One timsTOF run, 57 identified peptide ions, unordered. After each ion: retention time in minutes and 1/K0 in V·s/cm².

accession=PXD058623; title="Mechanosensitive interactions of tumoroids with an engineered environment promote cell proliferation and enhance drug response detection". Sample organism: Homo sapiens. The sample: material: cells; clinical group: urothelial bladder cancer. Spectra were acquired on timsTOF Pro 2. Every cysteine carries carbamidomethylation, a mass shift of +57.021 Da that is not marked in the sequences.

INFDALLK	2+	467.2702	35.2	0.786
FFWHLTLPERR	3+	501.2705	32.6	0.763
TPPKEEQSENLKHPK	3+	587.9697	5.7	0.798
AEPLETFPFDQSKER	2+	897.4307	29.1	1.078
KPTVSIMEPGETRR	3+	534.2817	13.0	0.796
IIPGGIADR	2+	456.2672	17.7	0.774
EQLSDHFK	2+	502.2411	11.8	0.796
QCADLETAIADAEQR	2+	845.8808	30.7	1.034
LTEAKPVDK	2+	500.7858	6.1	0.805
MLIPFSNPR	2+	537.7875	32.1	0.858
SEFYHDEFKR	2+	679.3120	13.3	0.935
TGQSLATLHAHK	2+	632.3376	8.3	0.921
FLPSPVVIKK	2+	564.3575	23.2	0.890
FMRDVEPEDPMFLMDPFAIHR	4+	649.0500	40.8	0.887
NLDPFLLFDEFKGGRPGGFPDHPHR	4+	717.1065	39.1	0.925
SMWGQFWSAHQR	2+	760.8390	31.8	1.012
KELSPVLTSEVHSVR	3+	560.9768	18.1	0.859
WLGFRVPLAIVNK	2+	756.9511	38.3	1.033
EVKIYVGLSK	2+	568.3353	13.5	0.864
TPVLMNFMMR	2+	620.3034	38.3	0.871
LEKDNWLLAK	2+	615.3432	23.8	0.916
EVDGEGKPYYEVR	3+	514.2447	14.2	0.766
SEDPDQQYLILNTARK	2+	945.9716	24.5	1.093
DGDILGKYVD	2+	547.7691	29.0	0.842
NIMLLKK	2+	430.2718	16.7	0.761
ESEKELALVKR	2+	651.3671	11.6	0.924
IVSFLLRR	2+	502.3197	26.8	0.834
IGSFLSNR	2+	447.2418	20.8	0.768
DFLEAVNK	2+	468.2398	25.2	0.760
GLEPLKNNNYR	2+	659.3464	13.0	0.904
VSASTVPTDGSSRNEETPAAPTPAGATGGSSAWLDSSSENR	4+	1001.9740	24.9	1.146
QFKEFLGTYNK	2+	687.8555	21.7	0.956
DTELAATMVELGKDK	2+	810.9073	30.6	1.097
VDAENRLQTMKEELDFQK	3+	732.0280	27.9	0.925
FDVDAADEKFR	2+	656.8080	20.7	0.968
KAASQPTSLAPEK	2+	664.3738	8.6	0.927
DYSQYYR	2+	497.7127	16.3	0.802
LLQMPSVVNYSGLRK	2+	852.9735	31.3	1.091
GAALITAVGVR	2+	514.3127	26.5	0.860
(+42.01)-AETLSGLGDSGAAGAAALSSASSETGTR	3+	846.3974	35.2	1.093
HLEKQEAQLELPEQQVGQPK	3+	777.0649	18.5	0.986
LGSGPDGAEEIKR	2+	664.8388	10.0	0.909
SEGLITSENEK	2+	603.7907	12.6	0.868
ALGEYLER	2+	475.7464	20.9	0.792
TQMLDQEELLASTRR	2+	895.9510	25.7	1.083
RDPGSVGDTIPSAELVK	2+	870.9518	23.3	1.049
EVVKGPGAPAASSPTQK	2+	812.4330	9.2	1.018
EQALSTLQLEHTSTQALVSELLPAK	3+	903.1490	39.7	1.103
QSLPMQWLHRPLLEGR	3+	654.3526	32.3	0.862
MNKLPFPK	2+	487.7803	19.3	0.792
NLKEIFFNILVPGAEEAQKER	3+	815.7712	40.3	1.038
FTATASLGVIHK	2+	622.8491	21.6	0.960
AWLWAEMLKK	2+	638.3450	36.7	0.927
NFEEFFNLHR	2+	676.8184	33.4	0.947
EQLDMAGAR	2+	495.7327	13.1	0.780
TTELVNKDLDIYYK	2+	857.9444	26.7	1.072
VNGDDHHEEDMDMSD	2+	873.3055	10.1	0.995